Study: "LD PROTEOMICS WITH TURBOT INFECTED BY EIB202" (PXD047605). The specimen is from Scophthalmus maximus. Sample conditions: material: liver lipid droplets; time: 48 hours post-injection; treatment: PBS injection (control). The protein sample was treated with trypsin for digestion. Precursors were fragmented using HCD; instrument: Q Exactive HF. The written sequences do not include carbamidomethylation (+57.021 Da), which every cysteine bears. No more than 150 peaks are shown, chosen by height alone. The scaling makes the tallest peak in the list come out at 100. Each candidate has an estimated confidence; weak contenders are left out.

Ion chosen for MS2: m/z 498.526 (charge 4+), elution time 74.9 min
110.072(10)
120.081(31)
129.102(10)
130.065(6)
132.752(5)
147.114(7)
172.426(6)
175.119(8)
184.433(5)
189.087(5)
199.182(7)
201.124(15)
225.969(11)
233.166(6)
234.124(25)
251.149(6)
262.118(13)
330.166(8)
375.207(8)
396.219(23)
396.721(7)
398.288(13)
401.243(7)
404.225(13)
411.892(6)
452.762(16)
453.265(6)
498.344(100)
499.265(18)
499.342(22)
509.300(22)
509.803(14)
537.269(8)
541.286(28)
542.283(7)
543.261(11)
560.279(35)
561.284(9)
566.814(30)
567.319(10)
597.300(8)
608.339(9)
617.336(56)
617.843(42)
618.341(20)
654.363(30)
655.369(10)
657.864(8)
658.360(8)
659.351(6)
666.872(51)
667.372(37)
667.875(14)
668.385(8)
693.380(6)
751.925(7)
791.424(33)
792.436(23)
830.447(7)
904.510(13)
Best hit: NFLNAVVTDIIHLHTQR
Reliability: 99%
Modified residues: none; Elemental formula: C89H143N27O25; Monoisotopic mass: 1990.0748 Da; Cleavages seen: 14 of 16; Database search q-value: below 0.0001; Neutral mass: 1990.075 Da; Order not fixed by the main ion series: N1-F2, T15-Q16
Ions assigned:
immonium H	110.072
immonium F	120.081
y1	175.119
internal VT	201.124
a2	234.124
internal IH	251.149
b2	262.118
internal TDI	330.166
b3	375.207
y6²⁺	396.219
y6²⁺ iso1	396.721
y3	404.225
y10³⁺	411.892
y7²⁺	452.762
y7²⁺ iso1	453.265
y8²⁺	509.300
y8²⁺ iso1	509.803
y4	541.286
b5-NH3	543.261
b5	560.279
b5 iso1	561.284
y9²⁺	566.814
y9²⁺ iso1	567.319
y10-H2O²⁺	608.339
y10²⁺	617.336
y10²⁺ iso1	617.843
y10²⁺ iso2	618.341
y5	654.363
y5 iso1	655.369
y11-H2O²⁺	657.864
y11-NH3²⁺	658.360
b6	659.351
y11²⁺	666.872
y11²⁺ iso1	667.372
y11²⁺ iso2	667.875
y13²⁺	751.925
y6	791.424
y7	904.510